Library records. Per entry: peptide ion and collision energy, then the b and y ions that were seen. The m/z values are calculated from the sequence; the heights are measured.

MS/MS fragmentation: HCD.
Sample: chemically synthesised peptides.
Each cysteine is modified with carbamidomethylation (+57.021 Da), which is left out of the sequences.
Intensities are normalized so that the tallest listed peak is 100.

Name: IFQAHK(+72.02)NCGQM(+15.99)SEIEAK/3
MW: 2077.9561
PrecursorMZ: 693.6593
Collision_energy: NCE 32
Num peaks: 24
147.113 100 y1
218.150 49 y2
261.160 13 b2
347.193 13 y3
389.218 9 b3
460.277 13 y4
476.226 3 y8²⁺
504.737 1 y9²⁺
536.256 1 b8²⁺
564.766 4 b9²⁺
589.319 3 y5
597.314 6 b5
641.774 1 y11²⁺
676.351 34 y6
745.829 2 b12²⁺
797.430 7 b6
823.387 16 y7
911.473 25 b7
931.414 1 b15²⁺
951.445 10 y8
966.933 1 b16²⁺
1008.467 5 y9
1128.526 2 b9
1168.497 1 y10

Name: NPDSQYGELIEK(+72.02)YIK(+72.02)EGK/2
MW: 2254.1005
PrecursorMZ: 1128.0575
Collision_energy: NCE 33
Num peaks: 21
147.113 10 y1
204.134 26 y2
212.103 40 b2
327.130 15 b3
333.177 32 y3
414.162 26 b4
533.293 100 y4
542.221 24 b5
646.377 55 y5
705.284 12 b6
809.440 48 y6
891.348 8 b8
1004.432 10 b9
1009.556 28 y7
1138.599 57 y8
1251.683 42 y9
1364.767 34 y10
1493.810 13 y11
1550.831 51 y12
1713.895 24 y13
1928.985 8 y15

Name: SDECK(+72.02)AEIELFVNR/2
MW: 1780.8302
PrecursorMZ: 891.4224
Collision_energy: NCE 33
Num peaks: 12
175.119 38 y1
203.066 14 b2
289.162 19 y2
332.109 14 b3
388.230 23 y3
535.299 29 y4
648.383 27 y5
777.425 58 y6
890.509 40 y7
1019.552 80 y8
1090.589 100 y9
1290.705 31 y10

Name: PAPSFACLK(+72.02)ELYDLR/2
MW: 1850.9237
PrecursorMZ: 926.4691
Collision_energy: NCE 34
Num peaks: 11
169.097 52 b2
175.119 71 y1
266.150 9 b3
288.203 100 y2
353.182 10 b4
403.230 14 y3
500.250 17 b5
679.377 10 y5
808.420 30 y6
1008.536 28 y7
1121.620 18 y8

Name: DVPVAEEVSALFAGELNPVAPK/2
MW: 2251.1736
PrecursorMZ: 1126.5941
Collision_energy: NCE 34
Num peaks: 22
147.113 29 y1
215.103 9 b2
244.166 100 y2
312.155 25 b3
315.203 52 y3
411.224 12 b4
414.271 5 y4
482.261 14 b5
511.324 98 y5
611.304 9 b6
625.367 21 y6
738.451 10 y7
740.346 25 b7
839.415 14 b8
924.515 28 y9
995.552 29 y10
1110.568 7 b11
1142.620 37 y11
1255.704 21 y12
1326.742 9 y13
1413.774 19 y14
1512.842 4 y15

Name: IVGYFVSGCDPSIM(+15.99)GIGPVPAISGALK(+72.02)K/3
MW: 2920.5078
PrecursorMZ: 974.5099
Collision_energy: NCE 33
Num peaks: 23
147.113 4 y1
213.160 9 b2
270.181 7 b3
347.229 8 y2
433.245 3 b4
460.313 5 y3
478.792 30 y9²⁺
531.350 3 y4
576.853 1 y11²⁺
580.313 8 b5
588.372 9 y5
675.404 25 y6
679.381 11 b6
766.413 3 b7
788.488 13 y7
823.435 1 b8
859.525 6 y8
956.578 100 y9
1055.646 3 y10
1152.699 56 y11
1209.720 49 y12
1322.804 3 y13
1379.826 12 y14

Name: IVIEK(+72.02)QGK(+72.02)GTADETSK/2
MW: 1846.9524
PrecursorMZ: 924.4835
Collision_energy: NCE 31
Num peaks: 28
147.113 11 y1
213.160 100 b2
234.145 21 y2
326.244 22 b3
335.193 17 y3
455.286 13 b4
464.235 16 y4
533.257 1 y10²⁺
579.262 23 y5
650.299 20 y6
655.403 13 b5
697.344 15 y12²⁺
751.347 10 y7
761.865 1 y13²⁺
783.461 3 b6
808.368 86 y8
818.407 4 y14²⁺
840.483 2 b7
1008.484 19 y9
1040.599 1 b8
1065.506 84 y10
1097.620 1 b9
1193.564 23 y11
1269.705 1 b11
1393.681 19 y12
1522.723 21 y13
1614.822 1 b14
1635.807 14 y14

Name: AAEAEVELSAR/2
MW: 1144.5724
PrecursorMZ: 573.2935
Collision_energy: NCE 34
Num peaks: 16
143.081 53 b2
175.119 35 y1
246.156 10 y2
272.124 45 b3
333.188 24 y3
337.695 2 y6²⁺
343.161 15 b4
446.272 42 y4
472.204 7 b5
571.272 2 b6
575.315 78 y5
674.383 91 y6
803.426 89 y7
874.463 100 y8
1003.505 42 y9
1074.543 2 y10

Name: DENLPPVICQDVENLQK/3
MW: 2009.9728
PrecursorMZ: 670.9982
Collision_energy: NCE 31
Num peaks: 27
138.089 1 y2²⁺
147.113 56 y1
245.077 72 b2
275.171 19 y2
359.120 100 b3
365.708 3 y6²⁺
388.255 14 y3
423.222 5 y7²⁺
472.204 22 b4
502.298 26 y4
567.266 34 y9²⁺
569.257 15 b5
623.808 2 y10²⁺
631.341 38 y5
666.309 12 b6
721.869 5 y12²⁺
730.409 24 y6
765.378 27 b7
770.395 92 y13²⁺
845.436 42 y7
878.462 11 b8
973.495 21 y8
1038.492 7 b9
1133.526 26 y9
1166.551 2 b10
1246.610 6 y10
1442.731 5 y12

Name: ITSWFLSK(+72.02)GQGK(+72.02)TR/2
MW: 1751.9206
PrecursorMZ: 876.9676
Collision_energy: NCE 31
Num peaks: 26
175.119 35 y1
215.139 20 b2
276.167 17 y2
302.171 7 b3
459.754 2 y7²⁺
476.283 5 y3
488.250 3 b4
503.270 2 y8²⁺
533.304 29 y4
559.812 5 y9²⁺
635.319 12 b5
639.330 1 b11²⁺
661.363 14 y5
718.384 81 y6
726.386 1 y11²⁺
748.403 4 b6
820.426 5 y13²⁺
835.435 2 b7
918.500 34 y7
1005.532 100 y8
1092.572 2 b9
1118.616 59 y9
1265.685 40 y10
1451.764 4 y11
1538.796 10 y12
1639.844 1 y13

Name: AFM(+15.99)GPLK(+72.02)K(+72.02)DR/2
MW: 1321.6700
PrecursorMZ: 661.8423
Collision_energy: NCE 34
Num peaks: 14
175.119 28 y1
219.113 18 b2
290.146 9 y2
366.148 8 b3
450.761 14 y6²⁺
479.272 6 y7²⁺
490.262 24 y3
552.790 5 y8²⁺
626.324 5 y9²⁺
690.378 24 y4
803.462 8 y5
900.515 43 y6
957.536 100 y7
1104.572 15 y8

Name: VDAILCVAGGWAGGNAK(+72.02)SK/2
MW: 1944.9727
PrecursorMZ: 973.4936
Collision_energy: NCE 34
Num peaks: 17
147.113 17 y1
215.103 38 b2
234.145 17 y2
286.140 97 b3
399.224 33 b4
434.261 25 y3
505.298 16 y4
512.308 9 b5
619.341 13 y5
676.362 17 y6
733.384 66 y7
804.421 47 y8
990.500 24 y9
1047.522 28 y10
1104.543 97 y11
1175.580 100 y12
1274.649 36 y13

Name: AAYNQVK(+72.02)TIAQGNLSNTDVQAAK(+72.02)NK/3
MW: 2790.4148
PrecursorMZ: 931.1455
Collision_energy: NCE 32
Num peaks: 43
131.081 4 y2²⁺
143.081 15 b2
147.113 26 y1
261.156 74 y2
306.145 19 b3
415.740 4 y7²⁺
420.188 10 b4
461.272 92 y3
474.743 13 b8²⁺
523.777 1 y9²⁺
532.309 84 y4
548.246 27 b5
566.803 4 b10²⁺
603.346 77 y5
647.315 29 b6
659.344 7 b12²⁺
731.405 46 y6
830.418 17 y15²⁺
830.473 33 y7
847.431 28 b7
865.937 1 y16²⁺
873.444 9 b16²⁺
922.479 5 y17²⁺
923.968 3 b17²⁺
945.500 43 y8
948.479 20 b8
981.482 7 b18²⁺
1046.548 53 y9
1061.563 26 b9
1122.595 2 y20²⁺
1130.564 3 b21²⁺
1132.600 13 b10
1160.591 83 y10
1166.082 1 b22²⁺
1247.623 100 y11
1260.658 3 b11
1317.680 1 b12
1360.696 12 y24²⁺
1360.707 12 y12
1431.723 3 b13
1474.750 1 y13
1531.771 16 y14
1659.830 2 y15

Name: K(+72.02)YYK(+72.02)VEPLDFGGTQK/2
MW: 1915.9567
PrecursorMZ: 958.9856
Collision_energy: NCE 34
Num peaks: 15
147.113 18 y1
364.187 83 b2
376.219 8 y3
433.241 14 y4
490.262 23 y5
527.250 72 b3
637.330 51 y6
714.358 36 b10²⁺
727.366 18 b4
752.357 25 y7
962.494 100 y9
1091.537 43 y10
1190.605 50 y11
1390.721 24 y12
1553.785 15 y13